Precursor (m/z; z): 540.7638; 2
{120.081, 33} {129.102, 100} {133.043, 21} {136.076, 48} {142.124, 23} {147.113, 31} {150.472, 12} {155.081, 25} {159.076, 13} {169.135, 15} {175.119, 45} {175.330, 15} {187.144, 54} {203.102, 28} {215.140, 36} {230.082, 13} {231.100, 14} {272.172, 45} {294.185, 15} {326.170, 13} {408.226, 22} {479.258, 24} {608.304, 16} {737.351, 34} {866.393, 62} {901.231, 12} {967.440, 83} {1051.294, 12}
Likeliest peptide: ITEEEANFK 99%
Molecular formula: C47H73N11O18; Explained intensity: 65%; Bonds covered: 8 of 8; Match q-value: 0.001; Order taken from the database: none
Peak annotations:
120.081,immonium F
129.102,y1-H2O
147.113,y1
187.144,a2
203.102,int(TE-CO)
215.140,b2
231.100,int(TE)
294.185,y2
326.170,b3-H2O
408.226,y3
479.258,y4
608.304,y5
737.351,y6
866.393,y7
967.440,y8

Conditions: Peptides were produced with trypsin as the protease. Analysis was carried out on Q Exactive HF.